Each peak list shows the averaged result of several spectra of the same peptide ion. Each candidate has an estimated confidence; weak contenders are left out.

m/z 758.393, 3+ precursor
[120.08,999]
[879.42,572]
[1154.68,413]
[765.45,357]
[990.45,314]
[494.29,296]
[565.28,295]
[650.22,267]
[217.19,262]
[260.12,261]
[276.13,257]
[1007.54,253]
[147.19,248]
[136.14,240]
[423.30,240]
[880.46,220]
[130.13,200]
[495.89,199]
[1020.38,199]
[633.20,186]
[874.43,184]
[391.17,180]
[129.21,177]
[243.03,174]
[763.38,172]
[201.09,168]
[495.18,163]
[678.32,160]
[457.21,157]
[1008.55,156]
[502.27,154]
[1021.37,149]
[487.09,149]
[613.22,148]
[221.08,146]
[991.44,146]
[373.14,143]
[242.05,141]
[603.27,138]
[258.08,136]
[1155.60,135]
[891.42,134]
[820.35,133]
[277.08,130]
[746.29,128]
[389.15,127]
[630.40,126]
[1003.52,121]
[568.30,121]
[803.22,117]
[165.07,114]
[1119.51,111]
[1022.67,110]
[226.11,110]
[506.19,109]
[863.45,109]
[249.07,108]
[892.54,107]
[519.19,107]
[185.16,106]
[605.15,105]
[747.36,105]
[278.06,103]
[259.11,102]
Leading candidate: MLQNYLGAEVFQNSLAAYIK
Confidence in the match: high
PTMs: none
Chemical formula: C104H161N25O30S
Calculated monoisotopic mass: 2272.1562 Da
Explained intensity: 60%
Backbone bonds with an ion: 17 of 19
Residues the ladder does not order: M1-Q3
Assigned peaks:
[120.08,999] imm. F
[879.42,572] y8+
[1154.68,413] y10+
[765.45,357] y7+
[990.45,314] y9-NH3+
[494.29,296] y4+
[565.28,295] y5+
[650.22,267] b5+
[217.19,262] a2+
[260.12,261] y2+
[276.13,257] ?
[1007.54,253] y9+
[147.19,248] y1+
[136.14,240] imm. Y
[423.30,240] y3+
[880.46,220] y8+ isotope
[130.13,200] ?
[495.89,199] ?
[1020.38,199] b9+
[633.20,186] ?
[874.43,184] b8-NH3+
[391.17,180] ?
[129.21,177] ?
[243.03,174] ?
[763.38,172] b6+
[201.09,168] ?
[495.18,163] ?
[678.32,160] y6+
[457.21,157] ?
[1008.55,156] y9+ isotope
[502.27,154] ?
[1021.37,149] b9+ isotope
[487.09,149] b4+
[613.22,148] ?
[221.08,146] ?
[991.44,146] y9-NH3+ isotope
[373.14,143] b3+
[242.05,141] ?
[603.27,138] ?
[258.08,136] ?
[1155.60,135] y10+ isotope
[891.42,134] b8+
[820.35,133] b7+
[277.08,130] ?
[746.29,128] ?
[389.15,127] ?
[630.40,126] ?
[1003.52,121] b9-NH3+
[568.30,121] ?
[803.22,117] ?
[165.07,114] ?
[1119.51,111] b10+
[1022.67,110] ?
[226.11,110] ?
[506.19,109] ?
[863.45,109] ?
[249.07,108] ?
[892.54,107] ?
[519.19,107] ?
[185.16,106] ?
[605.15,105] ?
[747.36,105] ?
[278.06,103] ?
[259.11,102] ?

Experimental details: Origin (species): Zea mays. Precursor fragmentation: HCD. The fragment scans are low resolution (about ±0.5 m/z).